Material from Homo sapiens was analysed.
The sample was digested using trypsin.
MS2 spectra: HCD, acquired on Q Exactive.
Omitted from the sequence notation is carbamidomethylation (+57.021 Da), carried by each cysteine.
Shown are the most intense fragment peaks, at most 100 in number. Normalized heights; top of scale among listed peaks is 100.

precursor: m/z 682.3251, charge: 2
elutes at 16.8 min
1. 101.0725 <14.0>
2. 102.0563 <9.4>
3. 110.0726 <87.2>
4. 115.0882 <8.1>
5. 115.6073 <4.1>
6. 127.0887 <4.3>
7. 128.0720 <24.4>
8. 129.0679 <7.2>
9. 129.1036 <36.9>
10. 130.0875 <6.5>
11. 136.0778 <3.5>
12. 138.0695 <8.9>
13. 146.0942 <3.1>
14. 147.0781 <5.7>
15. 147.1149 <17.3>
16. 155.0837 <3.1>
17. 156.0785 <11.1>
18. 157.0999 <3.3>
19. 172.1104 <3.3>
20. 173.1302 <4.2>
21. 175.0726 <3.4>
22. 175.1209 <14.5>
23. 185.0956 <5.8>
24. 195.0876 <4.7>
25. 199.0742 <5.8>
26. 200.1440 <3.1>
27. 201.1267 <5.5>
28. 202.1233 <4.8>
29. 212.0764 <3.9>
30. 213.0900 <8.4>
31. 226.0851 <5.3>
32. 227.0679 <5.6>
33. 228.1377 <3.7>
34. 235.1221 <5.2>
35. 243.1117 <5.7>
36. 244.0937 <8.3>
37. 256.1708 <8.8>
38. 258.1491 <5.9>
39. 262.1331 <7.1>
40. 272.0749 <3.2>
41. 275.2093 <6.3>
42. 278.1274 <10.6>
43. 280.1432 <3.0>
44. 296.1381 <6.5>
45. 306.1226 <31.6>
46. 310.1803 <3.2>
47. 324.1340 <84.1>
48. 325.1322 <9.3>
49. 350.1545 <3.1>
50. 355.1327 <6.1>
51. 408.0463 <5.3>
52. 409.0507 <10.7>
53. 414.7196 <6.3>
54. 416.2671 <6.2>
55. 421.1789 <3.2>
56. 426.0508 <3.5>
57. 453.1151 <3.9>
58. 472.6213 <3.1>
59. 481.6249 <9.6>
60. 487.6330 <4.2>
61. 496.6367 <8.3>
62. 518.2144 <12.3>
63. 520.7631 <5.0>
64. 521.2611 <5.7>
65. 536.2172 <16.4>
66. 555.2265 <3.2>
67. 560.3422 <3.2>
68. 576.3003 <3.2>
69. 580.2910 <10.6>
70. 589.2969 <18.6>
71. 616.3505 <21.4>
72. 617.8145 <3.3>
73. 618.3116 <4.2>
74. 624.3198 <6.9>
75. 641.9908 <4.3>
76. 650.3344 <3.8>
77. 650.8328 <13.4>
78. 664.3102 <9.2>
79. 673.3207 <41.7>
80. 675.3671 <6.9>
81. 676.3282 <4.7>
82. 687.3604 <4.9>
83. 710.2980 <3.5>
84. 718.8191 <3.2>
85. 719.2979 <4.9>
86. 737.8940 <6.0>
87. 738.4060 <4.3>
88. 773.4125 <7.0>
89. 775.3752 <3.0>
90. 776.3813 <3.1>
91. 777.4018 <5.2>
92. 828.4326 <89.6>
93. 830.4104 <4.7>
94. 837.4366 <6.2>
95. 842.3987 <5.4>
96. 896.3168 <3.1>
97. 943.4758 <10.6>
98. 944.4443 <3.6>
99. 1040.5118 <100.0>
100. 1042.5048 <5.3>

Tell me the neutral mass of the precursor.
The expression (m/z − 1.00728) × 2 evaluates to 1362.636 Da.

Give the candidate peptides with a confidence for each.
EGHPDPDAELQR [confident]

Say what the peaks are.
1040.5118 = y9; 828.4326 = y7; 110.0726 = imm. H; 324.1340 = b3; 673.3207 = precursor-H2O²⁺; 306.1226 = b3-H2O; 616.3505 = y5; 589.2969 = y10²⁺; 536.2172 = b5; 175.1209 = y1; 101.0725 = imm. Q; 580.2910 = y10-H2O²⁺; 102.0563 = a1; 213.0900 = internal-PD; 296.1381 = a3; 414.7196 = y7²⁺; 416.2671 = y3; 185.0956 = internal-PD-CO; 521.2611 = y9²⁺ M+1; 235.1221 = internal-HP; 520.7631 = y9²⁺